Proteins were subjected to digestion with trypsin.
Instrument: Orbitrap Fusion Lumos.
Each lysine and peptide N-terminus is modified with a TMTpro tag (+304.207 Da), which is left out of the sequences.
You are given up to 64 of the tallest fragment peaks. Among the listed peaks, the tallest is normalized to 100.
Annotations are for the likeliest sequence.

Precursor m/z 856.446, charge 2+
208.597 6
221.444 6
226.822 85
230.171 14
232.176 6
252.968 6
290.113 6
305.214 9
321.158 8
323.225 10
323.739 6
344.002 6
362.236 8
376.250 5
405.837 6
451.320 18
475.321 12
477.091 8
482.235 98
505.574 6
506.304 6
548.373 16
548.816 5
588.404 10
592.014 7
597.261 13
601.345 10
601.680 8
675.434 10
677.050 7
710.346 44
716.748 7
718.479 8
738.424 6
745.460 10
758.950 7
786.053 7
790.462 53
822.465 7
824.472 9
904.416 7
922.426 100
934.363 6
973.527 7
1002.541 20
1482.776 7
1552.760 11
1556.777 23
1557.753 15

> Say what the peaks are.
whole tag (305.214) | y2-NH3 (321.158) | b1 (362.236) | b2 (475.321) | y4 (482.235) | b3 (588.404) | y5 (597.261) | b4 (675.434) | y6 (710.346) | b5 (790.462) | y8-H2O (904.416) | y8 (922.426) | b7 (1002.541)

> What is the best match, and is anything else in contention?
1. GLISDPDLN(deam)GSYR	99%

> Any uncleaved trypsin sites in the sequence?
Zero.

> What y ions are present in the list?
y4, y5, y6 and y8.

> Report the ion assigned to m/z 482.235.
mz=482.235; ion=y4; description=the last 4 residues (GSYR), charge 1+

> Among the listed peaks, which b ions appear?
b1, b2, b3, b4, b5 and b7.